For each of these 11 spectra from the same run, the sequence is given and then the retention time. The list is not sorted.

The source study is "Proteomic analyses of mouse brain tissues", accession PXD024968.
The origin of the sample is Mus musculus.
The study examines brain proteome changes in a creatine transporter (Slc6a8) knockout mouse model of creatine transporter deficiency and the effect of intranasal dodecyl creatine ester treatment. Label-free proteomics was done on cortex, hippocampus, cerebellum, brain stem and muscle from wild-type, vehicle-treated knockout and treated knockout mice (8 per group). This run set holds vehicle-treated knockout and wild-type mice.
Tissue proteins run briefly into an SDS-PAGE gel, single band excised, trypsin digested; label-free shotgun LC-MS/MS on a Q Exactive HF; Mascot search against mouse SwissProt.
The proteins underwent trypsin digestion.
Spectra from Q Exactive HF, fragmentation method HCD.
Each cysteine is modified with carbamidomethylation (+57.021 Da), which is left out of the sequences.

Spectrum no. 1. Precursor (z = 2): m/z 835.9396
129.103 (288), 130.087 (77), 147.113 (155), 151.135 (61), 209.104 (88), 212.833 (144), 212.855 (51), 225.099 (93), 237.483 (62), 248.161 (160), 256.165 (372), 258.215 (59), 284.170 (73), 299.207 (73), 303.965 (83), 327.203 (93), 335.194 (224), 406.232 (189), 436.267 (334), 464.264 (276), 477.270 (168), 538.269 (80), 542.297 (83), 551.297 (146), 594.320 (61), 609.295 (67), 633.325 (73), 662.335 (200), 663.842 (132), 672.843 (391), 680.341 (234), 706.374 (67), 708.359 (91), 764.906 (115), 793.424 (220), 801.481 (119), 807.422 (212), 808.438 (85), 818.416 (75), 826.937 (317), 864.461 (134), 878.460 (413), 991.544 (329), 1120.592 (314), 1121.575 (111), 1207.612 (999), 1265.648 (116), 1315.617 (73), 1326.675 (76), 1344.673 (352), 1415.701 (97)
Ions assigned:
147.113,y1+
248.161,y2+
335.194,y3+
406.232,y4+
477.270,y5+
706.374,y7+
807.422,y8+
878.460,y9+
991.544,y10+
1120.592,y11+
1207.612,y12+
1344.673,y13+
672.843,y13++
1415.701,y14+
708.359,y14++
764.906,y15++
256.165,b3+
327.203,b4+
464.264,b5+
551.297,b6+
680.341,b7+
793.424,b8+
864.461,b9+
1265.648,b13+
633.325,b13++
129.103,y1-H2O+
130.087,y1-NH3+
1326.675,y13-H2O+
663.842,y13-H2O++
662.335,b7-H2O+
299.207,a4+
436.267,a5+
826.937,prec-H2O++
209.104,int AH
225.099,int HS
ID: AALAHSEIATTQAASTK
Conf.: 0.99
RT (min): 23.3

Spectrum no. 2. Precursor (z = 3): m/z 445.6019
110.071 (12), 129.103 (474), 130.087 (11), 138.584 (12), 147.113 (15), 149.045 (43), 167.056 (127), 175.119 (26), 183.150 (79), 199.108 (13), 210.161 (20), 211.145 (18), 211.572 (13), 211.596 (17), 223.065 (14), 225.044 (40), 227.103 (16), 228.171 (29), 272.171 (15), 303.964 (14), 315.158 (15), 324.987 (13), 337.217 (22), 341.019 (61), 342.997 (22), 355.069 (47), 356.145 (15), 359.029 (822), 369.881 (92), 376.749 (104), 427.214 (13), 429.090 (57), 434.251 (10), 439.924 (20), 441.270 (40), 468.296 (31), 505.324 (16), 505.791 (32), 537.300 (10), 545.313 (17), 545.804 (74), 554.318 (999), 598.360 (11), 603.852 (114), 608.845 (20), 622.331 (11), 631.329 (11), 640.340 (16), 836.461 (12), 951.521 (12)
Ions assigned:
175.119,y1+
272.171,y2+
468.296,y4+
376.749,y6++
441.270,y7++
505.791,y8++
554.318,y9++
369.881,y9+++
603.852,y10++
228.171,b2+
545.313,y9-H2O++
545.804,y9-NH3++
210.161,b2-H2O+
211.145,b2-NH3+
439.924,prec-NH3+++
199.108,int PE-CO
227.103,int PE
356.145,int PEE
640.340,int PEEKR
ID: KVPEEKRPVPR
Conf.: 0.99
RT (min): 9.9

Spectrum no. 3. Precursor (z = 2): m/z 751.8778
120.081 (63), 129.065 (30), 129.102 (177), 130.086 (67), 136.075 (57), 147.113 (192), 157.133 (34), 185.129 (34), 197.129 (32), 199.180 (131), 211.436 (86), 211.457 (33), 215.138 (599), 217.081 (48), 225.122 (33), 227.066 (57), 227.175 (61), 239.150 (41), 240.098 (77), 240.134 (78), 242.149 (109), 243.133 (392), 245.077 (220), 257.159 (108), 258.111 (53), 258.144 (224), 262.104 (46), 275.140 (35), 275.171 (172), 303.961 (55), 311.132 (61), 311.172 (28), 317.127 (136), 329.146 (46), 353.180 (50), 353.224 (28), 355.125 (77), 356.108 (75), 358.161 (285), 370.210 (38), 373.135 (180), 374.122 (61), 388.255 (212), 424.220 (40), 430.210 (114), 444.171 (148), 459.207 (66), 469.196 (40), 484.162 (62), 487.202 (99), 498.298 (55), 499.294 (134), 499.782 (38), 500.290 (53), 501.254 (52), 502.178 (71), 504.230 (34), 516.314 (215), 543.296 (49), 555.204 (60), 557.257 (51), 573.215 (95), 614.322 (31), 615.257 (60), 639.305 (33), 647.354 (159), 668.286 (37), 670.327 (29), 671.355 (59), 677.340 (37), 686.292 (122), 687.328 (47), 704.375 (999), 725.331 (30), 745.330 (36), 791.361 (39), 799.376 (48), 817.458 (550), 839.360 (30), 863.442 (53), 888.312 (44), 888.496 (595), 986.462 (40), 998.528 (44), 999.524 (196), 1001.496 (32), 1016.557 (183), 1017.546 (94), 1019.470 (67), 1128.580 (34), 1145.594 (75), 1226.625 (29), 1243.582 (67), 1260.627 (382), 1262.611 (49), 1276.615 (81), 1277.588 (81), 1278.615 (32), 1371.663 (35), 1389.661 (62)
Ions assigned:
147.113,y1+
275.171,y2+
388.255,y3+
516.314,y4+
647.354,y5+
704.375,y6+
817.458,y7+
888.496,y8+
1016.557,y9+
1145.594,y10+
1260.627,y11+
1389.661,y12+
243.133,b2+
358.161,b3+
487.202,b4+
615.257,b5+
686.292,b6+
799.376,b7+
129.102,y1-H2O+
130.086,y1-NH3+
257.159,y2-H2O+
258.144,y2-NH3+
999.524,y9-NH3+
1128.580,y10-NH3+
1371.663,y12-H2O+
225.122,b2-H2O+
469.196,b4-H2O+
668.286,b6-H2O+
215.138,a2+
459.207,a4+
157.133,int AL-CO
185.129,int AL
217.081,int ED-CO
227.066,int ED-H2O
242.149,int QL
245.077,int ED
311.132,int EQA-H2O
317.127,int GMQ
329.146,int EQA
355.125,int DEQ-H2O
356.108,int EDE-H2O
370.210,int QLQ
373.135,int DEQ
374.122,int EDE
430.210,int LGMQ
444.171,int DEQA
502.178,int EDEQ
ID: IEDEQALGMQLQK
Conf.: 0.99
RT (min): 49.1

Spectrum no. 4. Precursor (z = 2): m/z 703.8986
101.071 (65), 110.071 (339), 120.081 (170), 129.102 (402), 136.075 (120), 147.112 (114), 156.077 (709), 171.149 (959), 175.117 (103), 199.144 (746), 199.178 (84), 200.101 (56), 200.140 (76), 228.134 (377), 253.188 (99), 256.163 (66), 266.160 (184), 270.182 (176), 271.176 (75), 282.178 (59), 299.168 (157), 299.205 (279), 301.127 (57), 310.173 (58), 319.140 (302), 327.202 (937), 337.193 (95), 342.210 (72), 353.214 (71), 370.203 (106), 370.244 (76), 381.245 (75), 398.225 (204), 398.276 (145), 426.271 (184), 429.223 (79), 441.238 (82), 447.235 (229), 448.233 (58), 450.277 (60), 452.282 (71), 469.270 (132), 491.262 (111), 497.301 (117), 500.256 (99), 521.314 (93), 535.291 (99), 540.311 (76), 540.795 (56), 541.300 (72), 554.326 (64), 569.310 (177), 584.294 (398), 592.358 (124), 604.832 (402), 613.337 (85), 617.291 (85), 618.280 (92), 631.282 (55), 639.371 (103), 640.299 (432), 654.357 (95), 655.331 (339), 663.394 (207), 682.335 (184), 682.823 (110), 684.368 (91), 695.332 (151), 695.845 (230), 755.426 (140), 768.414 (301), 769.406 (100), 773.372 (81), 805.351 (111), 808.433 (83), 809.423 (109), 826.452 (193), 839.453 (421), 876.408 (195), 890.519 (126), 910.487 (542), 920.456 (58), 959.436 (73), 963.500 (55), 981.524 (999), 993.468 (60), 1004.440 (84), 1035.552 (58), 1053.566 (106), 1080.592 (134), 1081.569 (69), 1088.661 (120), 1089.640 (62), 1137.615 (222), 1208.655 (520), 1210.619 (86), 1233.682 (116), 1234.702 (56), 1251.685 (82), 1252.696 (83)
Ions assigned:
156.077,y1+
319.140,y2+
447.235,y3+
584.294,y4+
655.331,y5+
768.414,y6+
839.453,y7+
910.487,y8+
981.524,y9+
491.262,y9++
1080.592,y10+
540.795,y10++
1137.615,y11+
569.310,y11++
1208.655,y12+
604.832,y12++
654.357,y13++
199.144,b2+
270.182,b3+
327.202,b4+
426.271,b5+
497.301,b6+
1088.661,b12+
301.127,y2-H2O+
429.223,y3-H2O+
1234.702,b13-NH3+
171.149,a2+
299.205,a4+
398.276,a5+
228.134,int VAG
266.160,int HK
110.071,Imm-H
136.075,Imm-Y
541.300,y10++ 13C
ID: VVAGVAAALAHKYH
Conf.: 0.99
RT (min): 35.4

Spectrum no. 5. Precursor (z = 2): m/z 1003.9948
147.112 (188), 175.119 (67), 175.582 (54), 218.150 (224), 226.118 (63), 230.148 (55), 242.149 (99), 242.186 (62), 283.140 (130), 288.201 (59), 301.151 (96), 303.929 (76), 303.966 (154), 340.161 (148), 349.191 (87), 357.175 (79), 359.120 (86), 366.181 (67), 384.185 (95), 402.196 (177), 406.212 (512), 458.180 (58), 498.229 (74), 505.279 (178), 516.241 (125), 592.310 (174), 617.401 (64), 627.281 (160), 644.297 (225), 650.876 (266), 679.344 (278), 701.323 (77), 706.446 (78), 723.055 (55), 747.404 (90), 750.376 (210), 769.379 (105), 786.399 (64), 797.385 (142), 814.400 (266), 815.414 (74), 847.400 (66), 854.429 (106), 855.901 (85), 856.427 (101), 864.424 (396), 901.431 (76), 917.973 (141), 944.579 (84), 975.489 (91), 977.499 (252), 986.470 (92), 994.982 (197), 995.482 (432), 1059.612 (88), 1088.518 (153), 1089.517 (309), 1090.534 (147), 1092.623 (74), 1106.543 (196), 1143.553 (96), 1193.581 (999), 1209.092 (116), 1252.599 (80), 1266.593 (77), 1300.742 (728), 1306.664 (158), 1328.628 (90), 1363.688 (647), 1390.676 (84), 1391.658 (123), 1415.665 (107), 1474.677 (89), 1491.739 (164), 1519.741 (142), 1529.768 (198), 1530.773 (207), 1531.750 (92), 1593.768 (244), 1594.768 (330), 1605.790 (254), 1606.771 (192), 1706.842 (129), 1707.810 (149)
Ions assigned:
147.112,y1+
218.150,y2+
349.191,y3+
406.212,y4+
505.279,y5+
592.310,y6+
679.344,y7+
750.376,y8+
864.424,y9+
977.499,y10+
1106.543,y11+
1193.581,y12+
1306.664,y13+
1363.688,y14+
1491.739,y15+
1605.790,y16+
1706.842,y17+
917.973,y18++
975.489,y19++
301.151,b3+
402.196,b4+
516.241,b5+
644.297,b6+
701.323,b7+
814.400,b8+
901.431,b9+
1143.553,b11+
1328.628,b13+
1415.665,b14+
847.400,y9-NH3+
1089.517,y11-NH3+
283.140,b3-H2O+
384.185,b4-H2O+
498.229,b5-H2O+
627.281,b6-NH3+
797.385,b8-NH3+
994.982,prec-H2O++
995.482,prec-NH3++
230.148,int KT
357.175,int ELN
ID: GDKTNQGISELNASSVGMAK
Conf.: 0.99
RT (min): 39.9

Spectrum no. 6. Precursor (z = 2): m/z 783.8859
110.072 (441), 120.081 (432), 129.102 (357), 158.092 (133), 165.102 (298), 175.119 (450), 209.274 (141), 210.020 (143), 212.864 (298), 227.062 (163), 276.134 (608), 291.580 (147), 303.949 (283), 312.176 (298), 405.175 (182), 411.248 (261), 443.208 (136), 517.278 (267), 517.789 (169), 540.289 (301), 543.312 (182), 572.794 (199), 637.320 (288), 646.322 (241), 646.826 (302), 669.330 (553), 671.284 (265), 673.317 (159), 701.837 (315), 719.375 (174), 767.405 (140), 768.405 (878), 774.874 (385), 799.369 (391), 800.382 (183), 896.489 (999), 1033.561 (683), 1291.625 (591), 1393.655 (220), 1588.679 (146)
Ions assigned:
175.119,y1+
312.176,y2+
411.248,y3+
540.289,y4+
669.330,y5+
768.405,y6+
896.489,y7+
1033.561,y8+
517.278,y8++
1291.625,y10+
646.322,y10++
276.134,b2+
405.175,b3+
671.284,b5+
799.369,b6+
158.092,y1-NH3+
572.794,y9-H2O++
637.320,y10-H2O++
701.837,y11-NH3++
774.874,prec-H2O++
110.072,Imm-H
120.081,Imm-F
646.826,y10++ 13C
ID: FQEEHKVEEVHR
Conf.: 0.99
RT (min): 13.6

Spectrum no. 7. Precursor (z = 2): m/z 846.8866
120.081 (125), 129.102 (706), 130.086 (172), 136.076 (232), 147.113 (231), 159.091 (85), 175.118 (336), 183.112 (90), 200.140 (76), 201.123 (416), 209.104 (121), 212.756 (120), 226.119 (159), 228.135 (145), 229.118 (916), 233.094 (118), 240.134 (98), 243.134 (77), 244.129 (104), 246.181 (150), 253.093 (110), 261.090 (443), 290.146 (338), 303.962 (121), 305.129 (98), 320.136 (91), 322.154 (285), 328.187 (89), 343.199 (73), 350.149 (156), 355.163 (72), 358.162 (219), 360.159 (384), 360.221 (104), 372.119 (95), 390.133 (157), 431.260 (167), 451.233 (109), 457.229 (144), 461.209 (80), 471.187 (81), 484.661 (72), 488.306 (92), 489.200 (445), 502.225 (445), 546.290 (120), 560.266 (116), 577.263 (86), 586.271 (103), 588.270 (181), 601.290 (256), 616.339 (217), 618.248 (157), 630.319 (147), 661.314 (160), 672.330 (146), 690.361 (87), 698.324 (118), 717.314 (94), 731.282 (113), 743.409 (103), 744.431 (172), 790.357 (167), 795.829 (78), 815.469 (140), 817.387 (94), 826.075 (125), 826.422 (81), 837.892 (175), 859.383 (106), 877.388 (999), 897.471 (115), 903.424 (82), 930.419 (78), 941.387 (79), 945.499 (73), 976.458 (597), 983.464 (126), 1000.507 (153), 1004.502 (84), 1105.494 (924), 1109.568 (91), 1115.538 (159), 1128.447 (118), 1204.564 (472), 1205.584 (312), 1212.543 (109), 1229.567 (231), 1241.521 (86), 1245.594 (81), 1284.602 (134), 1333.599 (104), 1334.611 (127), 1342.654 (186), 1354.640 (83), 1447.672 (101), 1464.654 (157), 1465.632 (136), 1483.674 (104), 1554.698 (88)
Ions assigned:
147.113,y1+
246.181,y2+
360.221,y3+
431.260,y4+
546.290,y5+
661.314,y6+
790.357,y7+
877.388,y8+
976.458,y9+
1105.494,y10+
1204.564,y11+
1333.599,y12+
1464.654,y13+
229.118,b2+
360.159,b3+
489.200,b4+
588.270,b5+
717.314,b6+
903.424,b8+
129.102,y1-H2O+
130.086,y1-NH3+
343.199,y3-NH3+
859.383,y8-H2O+
471.187,b4-H2O+
201.123,a2+
461.209,a4+
233.094,int EM-CO
261.090,int EM
328.187,int VEV
358.162,int EVE
372.119,int EME-H2O
390.133,int EME
457.229,int EVEV
1334.611,y12+ 13C
ID: VEMEVEVSEDDANVK
Conf.: 0.99
RT (min): 47.7

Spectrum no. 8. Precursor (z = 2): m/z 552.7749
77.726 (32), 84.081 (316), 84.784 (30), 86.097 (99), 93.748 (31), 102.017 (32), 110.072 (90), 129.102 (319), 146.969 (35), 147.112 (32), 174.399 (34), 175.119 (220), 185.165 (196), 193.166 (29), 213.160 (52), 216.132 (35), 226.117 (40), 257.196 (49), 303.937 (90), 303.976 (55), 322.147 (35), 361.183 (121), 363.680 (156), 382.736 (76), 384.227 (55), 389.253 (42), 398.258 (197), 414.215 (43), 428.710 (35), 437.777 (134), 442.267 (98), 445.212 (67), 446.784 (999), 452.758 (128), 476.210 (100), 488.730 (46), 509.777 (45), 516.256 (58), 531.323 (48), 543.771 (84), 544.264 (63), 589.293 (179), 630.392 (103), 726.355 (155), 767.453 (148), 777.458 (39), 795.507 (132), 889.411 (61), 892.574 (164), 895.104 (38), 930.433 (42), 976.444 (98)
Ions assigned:
175.119,y1+
361.183,y3+
476.210,y4+
589.293,y5+
726.355,y6+
363.680,y6++
889.411,y7+
445.212,y7++
976.444,y8+
488.730,y8++
216.132,b2+
516.256,b4+
930.433,b8+
543.771,prec-H2O++
544.264,prec-NH3++
414.215,int YHI
84.081,Imm-K-NH3
86.097,Imm-L/I
110.072,Imm-H
ID: KSYHIDADR
Conf.: 0.99
RT (min): 11.7

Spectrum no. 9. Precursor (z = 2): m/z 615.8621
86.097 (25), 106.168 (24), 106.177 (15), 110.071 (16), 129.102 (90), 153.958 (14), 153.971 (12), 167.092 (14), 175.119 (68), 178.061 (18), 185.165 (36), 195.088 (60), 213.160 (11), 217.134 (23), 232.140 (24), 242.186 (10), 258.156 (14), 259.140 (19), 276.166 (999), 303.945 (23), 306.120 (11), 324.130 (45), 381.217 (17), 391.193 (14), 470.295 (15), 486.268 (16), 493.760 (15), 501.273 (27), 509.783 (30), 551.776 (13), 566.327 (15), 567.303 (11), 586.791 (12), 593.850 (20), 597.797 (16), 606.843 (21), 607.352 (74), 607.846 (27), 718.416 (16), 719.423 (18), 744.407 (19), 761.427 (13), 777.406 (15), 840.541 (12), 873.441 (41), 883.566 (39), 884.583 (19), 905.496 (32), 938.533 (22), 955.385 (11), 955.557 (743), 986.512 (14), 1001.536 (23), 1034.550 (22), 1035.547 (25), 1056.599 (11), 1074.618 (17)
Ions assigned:
175.119,y1+
276.166,y2+
391.193,y3+
761.427,y6+
381.217,y6++
509.783,y8++
566.327,y9++
213.160,b2+
470.295,b4+
955.557,b8+
1056.599,b9+
258.156,y2-H2O+
259.140,y2-NH3+
744.407,y6-NH3+
873.441,y7-NH3+
1001.536,y8-NH3+
501.273,y8-NH3++
938.533,b8-NH3+
185.165,a2+
607.352,prec-NH3++
242.186,int LK
486.268,int TIRD
86.097,Imm-L/I
ID: VLKETIRDTR
Conf.: 0.99
RT (min): 14.8

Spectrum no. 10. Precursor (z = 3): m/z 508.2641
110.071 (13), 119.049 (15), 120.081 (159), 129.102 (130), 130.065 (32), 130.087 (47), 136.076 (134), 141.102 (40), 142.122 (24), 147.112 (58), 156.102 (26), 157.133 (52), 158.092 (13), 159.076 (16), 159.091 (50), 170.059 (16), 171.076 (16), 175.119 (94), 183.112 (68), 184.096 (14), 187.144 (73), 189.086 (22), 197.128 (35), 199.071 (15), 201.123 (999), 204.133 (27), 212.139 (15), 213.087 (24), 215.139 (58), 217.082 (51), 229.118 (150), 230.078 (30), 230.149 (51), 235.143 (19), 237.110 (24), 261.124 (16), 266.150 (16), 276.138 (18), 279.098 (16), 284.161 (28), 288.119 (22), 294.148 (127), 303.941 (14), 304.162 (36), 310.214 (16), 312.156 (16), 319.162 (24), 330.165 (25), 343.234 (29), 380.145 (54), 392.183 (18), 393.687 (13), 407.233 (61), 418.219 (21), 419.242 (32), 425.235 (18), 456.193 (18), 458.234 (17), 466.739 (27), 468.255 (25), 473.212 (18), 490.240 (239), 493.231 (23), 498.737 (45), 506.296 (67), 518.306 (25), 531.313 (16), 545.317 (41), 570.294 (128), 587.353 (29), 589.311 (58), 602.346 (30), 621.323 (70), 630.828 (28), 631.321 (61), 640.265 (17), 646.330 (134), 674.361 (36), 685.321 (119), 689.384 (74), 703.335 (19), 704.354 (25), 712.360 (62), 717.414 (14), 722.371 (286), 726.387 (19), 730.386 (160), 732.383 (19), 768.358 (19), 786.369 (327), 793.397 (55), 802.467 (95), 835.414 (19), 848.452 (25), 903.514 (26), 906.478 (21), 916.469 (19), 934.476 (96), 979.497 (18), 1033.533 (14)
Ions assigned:
175.119,y1+
304.162,y2+
490.240,y3+
589.311,y4+
646.330,y5+
793.397,y6+
630.828,y10++
712.360,y11++
419.242,b3+
518.306,b4+
730.386,b6+
934.476,b8+
158.092,y1-NH3+
473.212,y3-NH3+
237.110,y3-NH3++
916.469,b8-H2O+
235.143,a2+
906.478,a8+
312.156,int VPD
468.255,int RVPD
120.081,Imm-F
136.076,Imm-Y
159.091,Imm-W
ID: VYRVPDFGVWER
Conf.: 0.99
Further peaks fit a co-eluting peptide: LTLSALVDGK [z=2] - y1+ 147.112, y2+ 204.133, b2+ 215.139, y3+ 319.162, y5+ 531.313, y6+ 602.346, y7+ 689.384, y8+ 802.467, y9+ 903.514
RT (min): 61.7

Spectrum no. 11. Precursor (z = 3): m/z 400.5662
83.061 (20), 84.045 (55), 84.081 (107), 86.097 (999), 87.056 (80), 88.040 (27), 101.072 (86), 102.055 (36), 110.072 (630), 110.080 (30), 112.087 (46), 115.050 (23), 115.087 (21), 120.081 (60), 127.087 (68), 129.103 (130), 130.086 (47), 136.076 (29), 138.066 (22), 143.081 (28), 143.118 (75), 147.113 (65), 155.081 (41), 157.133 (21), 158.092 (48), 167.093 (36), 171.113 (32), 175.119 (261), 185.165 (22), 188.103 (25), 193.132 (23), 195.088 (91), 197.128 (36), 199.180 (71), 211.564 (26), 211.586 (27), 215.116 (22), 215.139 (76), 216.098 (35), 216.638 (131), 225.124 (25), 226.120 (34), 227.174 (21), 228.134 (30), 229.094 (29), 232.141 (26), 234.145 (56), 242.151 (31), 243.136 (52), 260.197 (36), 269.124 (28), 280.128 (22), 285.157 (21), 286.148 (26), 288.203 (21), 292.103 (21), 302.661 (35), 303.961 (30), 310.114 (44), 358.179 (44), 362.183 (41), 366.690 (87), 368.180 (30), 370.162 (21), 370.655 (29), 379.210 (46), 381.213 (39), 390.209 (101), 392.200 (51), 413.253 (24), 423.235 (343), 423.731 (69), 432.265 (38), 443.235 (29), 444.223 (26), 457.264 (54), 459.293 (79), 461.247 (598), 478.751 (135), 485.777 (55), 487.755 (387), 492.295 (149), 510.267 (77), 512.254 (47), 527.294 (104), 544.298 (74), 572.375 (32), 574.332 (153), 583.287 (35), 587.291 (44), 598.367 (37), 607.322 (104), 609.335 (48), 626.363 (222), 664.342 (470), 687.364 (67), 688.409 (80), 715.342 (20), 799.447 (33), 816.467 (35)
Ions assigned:
175.119,y1+
390.209,y3+
461.247,y4+
574.332,y5+
413.253,b4+
527.294,b5+
626.363,b6+
158.092,y1-NH3+
286.148,y2-NH3+
443.235,y4-H2O+
444.223,y4-NH3+
226.120,b2-NH3+
510.267,b5-NH3+
609.335,b6-NH3+
598.367,a6+
285.157,int NGI
84.045,Imm-Q-NH3
84.081,Imm-K-NH3
86.097,Imm-L/I
87.056,Imm-N
101.072,Imm-Q
112.087,Imm-R-NH3
ID: KNGINVIASQR
Conf.: 0.99
RT (min): 22.0